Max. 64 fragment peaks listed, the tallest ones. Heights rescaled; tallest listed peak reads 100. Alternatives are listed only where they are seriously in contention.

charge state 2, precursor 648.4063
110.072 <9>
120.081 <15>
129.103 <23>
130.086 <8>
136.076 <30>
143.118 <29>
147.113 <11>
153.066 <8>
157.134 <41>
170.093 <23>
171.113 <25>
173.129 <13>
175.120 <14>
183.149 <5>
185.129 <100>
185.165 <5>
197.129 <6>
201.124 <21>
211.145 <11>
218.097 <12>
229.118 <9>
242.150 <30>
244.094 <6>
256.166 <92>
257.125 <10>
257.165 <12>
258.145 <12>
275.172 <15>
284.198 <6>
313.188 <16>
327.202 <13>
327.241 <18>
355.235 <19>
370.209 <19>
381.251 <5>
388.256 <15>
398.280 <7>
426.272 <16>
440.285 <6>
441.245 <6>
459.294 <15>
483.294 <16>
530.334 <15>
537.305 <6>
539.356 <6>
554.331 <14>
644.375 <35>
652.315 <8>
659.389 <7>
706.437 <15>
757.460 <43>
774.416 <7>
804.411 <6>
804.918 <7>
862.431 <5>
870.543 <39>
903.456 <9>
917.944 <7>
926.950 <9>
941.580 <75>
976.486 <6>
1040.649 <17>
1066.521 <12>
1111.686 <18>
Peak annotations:
* 129.103 = y(1)-H2O
* 130.086 = y(1)-NH3
* 143.118 = AV-CO internal
* 147.113 = y(1)
* 157.134 = a(2)
* 171.113 = AV internal
* 185.129 = b(2)
* 242.150 = IQ internal
* 256.166 = b(3)
* 257.125 = NAA internal
* 258.145 = y(2)-NH3
* 275.172 = y(2)
* 284.198 = VAL internal
* 313.188 = AIQ internal
* 327.241 = a(4)
* 355.235 = b(4)
* 370.209 = INAA internal
* 388.256 = y(3)
* 398.280 = a(5)
* 426.272 = b(5)
* 459.294 = y(4)
* 530.334 = y(5)
* 539.356 = b(6)
* 644.375 = y(6)
* 757.460 = y(7)
* 870.543 = y(8)
* 941.580 = y(9)
* 1040.649 = y(10)
* 1111.686 = y(11)
Assignment: LAAVALINAAIQK, probability 99%
Molecular formula: C59H106N16O16 | Calculated monoisotopic mass: 1294.7973 Da | Mass error: +0.6 ppm | Explained intensity: 68% | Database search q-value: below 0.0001 | Source protein: Ras GTPase-activating-like protein IQGAP1 (IQGAP1, P46940) | Location: 389-401 | Species: Homo sapiens | Precursor neutral mass: 1294.798 Da | Residues the ladder does not order: L1-A2

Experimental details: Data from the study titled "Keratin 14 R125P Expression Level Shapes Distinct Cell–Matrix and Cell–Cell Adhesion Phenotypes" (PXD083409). Organism of origin: Homo sapiens. Cells grown 72 h, crosslinked with DTBP, lysed in RIPA, cell bodies washed off, adhesion complexes scraped, acetone-precipitated, in-gel trypsin digested; nanoLC-MS/MS (UltiMate 3000, Q Exactive HF, 60 min gradient), Mascot/Scaffold spectral counting. Sample conditions: material: integrin adhesion complexes from keratinocytes; time: 72 h culture; extract: DTBP-crosslinked integrin adhesion complex isolation, in-gel trypsin digestion. Digest: trypsin. The instrument was Q Exactive HF.